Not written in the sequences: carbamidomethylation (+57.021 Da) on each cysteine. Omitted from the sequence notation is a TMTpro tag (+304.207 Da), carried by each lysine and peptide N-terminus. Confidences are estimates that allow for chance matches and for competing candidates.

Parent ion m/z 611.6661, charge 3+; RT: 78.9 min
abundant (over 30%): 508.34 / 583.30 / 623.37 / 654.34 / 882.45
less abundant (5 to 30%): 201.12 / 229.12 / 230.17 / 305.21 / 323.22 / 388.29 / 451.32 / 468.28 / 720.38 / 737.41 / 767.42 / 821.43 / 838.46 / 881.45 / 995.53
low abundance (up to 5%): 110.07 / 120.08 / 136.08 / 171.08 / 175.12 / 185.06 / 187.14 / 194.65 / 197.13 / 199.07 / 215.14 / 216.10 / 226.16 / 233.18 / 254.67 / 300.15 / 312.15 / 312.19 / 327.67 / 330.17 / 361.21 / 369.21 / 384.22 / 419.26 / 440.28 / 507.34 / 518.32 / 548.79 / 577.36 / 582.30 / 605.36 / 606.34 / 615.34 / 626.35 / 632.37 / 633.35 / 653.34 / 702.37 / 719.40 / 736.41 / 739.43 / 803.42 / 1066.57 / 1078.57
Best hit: YN[Deamidated]ALDLTNN[Deamidated]GK (high, 99%)
Elemental formula: C68[13C]14H131N15[15N]4O27
Theoretical neutral mass: 1831.9813 Da
Error: -2.6 ppm
Matched intensity: 85%
Bond coverage: 10 of 10
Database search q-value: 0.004
From protein: Apolipoprotein B-100 (APOB, P04114)
Stretches of unproven order: none
Fragment matches:
- imm Y, 136.08
- internal LT-CO, 187.14
- internal LT-H2O, 197.13
- internal LD-CO, 201.12
- internal LT, 215.14
- internal TN, 216.10
- y1^2+, 226.16
- internal LD, 229.12
- y2^2+, 254.67
- internal N[Deamidated]AL, 300.15
- cleaved tag, 305.21
- internal DLT-H2O, 312.15
- y3^2+, 312.19
- internal DLT, 330.17
- y4^2+, 369.21
- a1, 440.28
- y1, 451.32
- b1, 468.28
- y2, 508.34
- b2, 583.30
- y3-H2O, 605.36
- y3-NH3, 606.34
- y3, 623.37
- a3, 626.35
- b3, 654.34
- y4-H2O, 719.40
- y4-NH3, 720.38
- y4, 737.41
- a4, 739.43
- b4, 767.42
- y5-NH3, 821.43
- y5, 838.46
- b5, 882.45
- b6, 995.53
- y7, 1066.57
- b7-H2O, 1078.57

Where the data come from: Organism of origin: Homo sapiens. Proteolytic enzyme: trypsin. Fragmentation: HCD; instrument: Orbitrap Exploris 480.